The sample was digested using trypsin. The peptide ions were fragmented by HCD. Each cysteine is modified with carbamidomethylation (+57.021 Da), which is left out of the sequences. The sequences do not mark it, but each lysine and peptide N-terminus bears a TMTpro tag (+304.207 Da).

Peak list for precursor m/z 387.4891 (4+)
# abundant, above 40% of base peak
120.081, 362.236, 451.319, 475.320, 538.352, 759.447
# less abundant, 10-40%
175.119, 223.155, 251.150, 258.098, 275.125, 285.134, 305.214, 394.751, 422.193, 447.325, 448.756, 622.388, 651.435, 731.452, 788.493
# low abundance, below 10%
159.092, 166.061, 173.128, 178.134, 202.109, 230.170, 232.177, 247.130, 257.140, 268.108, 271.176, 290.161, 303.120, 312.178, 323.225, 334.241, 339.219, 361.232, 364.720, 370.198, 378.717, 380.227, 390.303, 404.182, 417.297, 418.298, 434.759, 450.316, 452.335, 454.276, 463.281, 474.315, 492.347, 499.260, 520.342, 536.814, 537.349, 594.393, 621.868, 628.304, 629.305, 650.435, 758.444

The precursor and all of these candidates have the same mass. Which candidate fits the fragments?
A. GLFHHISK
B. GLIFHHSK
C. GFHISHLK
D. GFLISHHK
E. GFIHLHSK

A, i.e. GLFHHISK. b and y ions with a match: 13 for A, 5 for B, 6 for C, 4 for D and 9 for E.

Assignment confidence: very high
Annotated peaks: 120.08 -> imm. F, 223.16 -> internal-HI-CO, 247.13 -> internal-HH-CO, 251.15 -> internal-HI, 257.14 -> internal-FH-CO, 275.13 -> internal-HH, 285.13 -> internal-FH, 305.21 -> whole tag, 334.24 -> a1, 362.24 -> b1, 380.23 -> b4++, 394.75 -> y4++, 422.19 -> internal-FHH, 447.33 -> a2, 448.76 -> b5++, 451.32 -> y1, 454.28 -> y5-H2O++, 463.28 -> y5++, 475.32 -> b2, 520.34 -> y2-H2O, 536.81 -> y6++, 538.35 -> y2, 594.39 -> a3, 622.39 -> b3, 651.44 -> y3, 731.45 -> a4, 759.45 -> b4, 788.49 -> y4